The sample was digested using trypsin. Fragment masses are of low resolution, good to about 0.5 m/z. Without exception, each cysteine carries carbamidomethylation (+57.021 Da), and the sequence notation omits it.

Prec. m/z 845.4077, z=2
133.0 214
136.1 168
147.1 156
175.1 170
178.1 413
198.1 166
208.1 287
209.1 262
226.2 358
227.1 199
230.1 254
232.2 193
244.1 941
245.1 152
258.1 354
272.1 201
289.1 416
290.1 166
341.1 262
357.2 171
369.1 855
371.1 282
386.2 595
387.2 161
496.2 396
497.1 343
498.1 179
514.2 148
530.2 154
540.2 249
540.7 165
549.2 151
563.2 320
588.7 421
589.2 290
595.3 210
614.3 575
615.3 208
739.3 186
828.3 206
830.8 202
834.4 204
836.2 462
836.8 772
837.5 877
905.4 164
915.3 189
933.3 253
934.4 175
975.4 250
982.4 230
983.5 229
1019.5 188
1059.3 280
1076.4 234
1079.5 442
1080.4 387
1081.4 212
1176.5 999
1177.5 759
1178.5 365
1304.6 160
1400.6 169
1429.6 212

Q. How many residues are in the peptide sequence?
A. 14 residues in total.

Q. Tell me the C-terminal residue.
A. K = lysine.

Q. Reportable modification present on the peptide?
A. Yes, record methylation on E9.

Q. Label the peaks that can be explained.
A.
* 147.1 = y1
* 198.1 = a2
* 208.1 = b2-H2O
* 226.2 = b2
* 244.1 = y2
* 357.2 = y3
* 369.1 = b3-NH3
* 386.2 = b3
* 387.2 = b3 iso1
* 496.2 = b4-H2O
* 514.2 = b4
* 540.2 = y9²⁺
* 588.7 = y10²⁺
* 614.3 = y5
* 615.3 = y5 iso1
* 739.3 = y6-H2O
* 836.8 = prec-H2O²⁺
* 905.4 = a8
* 915.3 = b8-H2O
* 933.3 = b8
* 934.4 = b8 iso1
* 982.4 = y8
* 1059.3 = b9-NH3
* 1076.4 = b9
* 1079.5 = y9
* 1176.5 = y10
* 1177.5 = y10 iso1
* 1304.6 = y11
* 1429.6 = b12-NH3

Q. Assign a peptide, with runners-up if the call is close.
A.
1. QPCQPPPQE(+14.02)PCIPK: 90%

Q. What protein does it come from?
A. Cornifin-A (SPRR1A, P35321), residues 23 to 36 (not unique: other genes encoding it, 1).

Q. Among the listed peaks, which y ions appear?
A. y1, y2, y3, y5, y8, y9, y10 and y11.

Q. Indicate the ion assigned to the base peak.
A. The ion y10 gives the peak at m/z 1176.5; it corresponds to the last 10 residues (PPPQEPCIPK), charge 1+.